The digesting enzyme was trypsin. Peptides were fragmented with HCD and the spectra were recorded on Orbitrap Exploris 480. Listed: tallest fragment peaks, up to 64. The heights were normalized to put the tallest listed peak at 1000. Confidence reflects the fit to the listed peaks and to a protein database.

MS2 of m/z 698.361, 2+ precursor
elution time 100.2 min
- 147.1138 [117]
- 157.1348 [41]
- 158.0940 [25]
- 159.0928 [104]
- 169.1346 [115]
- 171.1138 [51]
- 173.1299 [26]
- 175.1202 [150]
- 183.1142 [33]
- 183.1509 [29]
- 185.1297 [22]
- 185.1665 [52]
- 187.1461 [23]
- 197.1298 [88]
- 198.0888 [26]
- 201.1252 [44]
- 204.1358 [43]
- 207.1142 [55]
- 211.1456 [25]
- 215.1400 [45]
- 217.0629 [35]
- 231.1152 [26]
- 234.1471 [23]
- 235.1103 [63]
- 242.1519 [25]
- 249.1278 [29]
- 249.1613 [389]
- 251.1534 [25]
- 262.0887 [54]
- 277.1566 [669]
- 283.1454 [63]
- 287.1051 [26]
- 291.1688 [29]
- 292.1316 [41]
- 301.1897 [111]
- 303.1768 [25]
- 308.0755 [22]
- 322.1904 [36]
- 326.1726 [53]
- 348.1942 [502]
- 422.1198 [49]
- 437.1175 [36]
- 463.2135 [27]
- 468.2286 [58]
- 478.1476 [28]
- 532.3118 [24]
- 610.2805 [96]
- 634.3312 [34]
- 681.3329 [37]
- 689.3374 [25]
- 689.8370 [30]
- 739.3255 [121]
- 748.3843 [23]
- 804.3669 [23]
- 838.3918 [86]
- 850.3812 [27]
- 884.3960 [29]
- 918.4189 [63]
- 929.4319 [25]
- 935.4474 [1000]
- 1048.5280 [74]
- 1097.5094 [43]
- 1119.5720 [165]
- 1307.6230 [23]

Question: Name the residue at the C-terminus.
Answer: R, arginine.

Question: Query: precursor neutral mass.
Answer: Using (m/z − 1.00728) × 2, the mass is 1394.707 Da.

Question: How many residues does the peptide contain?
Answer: 11 residues long.

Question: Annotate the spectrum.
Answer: 175.1202 y1 +R; 303.1768 y2 +Q; 463.2135 y3 +C[Carbamidomethyl]; 610.2805 y4 +F; 739.3255 y5 +E; 838.3918 y6 +V; 935.4474 y7 +P; 468.2286 y7 2+; 1048.5280 y8 +L; 1119.5720 y9 +A; 277.1566 b2 +LY; 348.1942 b3 +A; 158.0940 y1-NH3; 918.4189 y7-NH3; 249.1613 a2; 157.1348 internal AL-CO; 169.1346 internal PV-CO; 183.1509 internal LP-CO; 185.1297 internal AL; 197.1298 internal PV; 207.1142 internal YA-CO; 211.1456 internal LP; 235.1103 internal YA; 326.1726 internal PVE

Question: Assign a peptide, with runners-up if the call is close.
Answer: LYALPVEFC[Carbamidomethyl]QR
Match confidence: 99%
Also possible: none

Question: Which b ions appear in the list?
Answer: b2 and b3.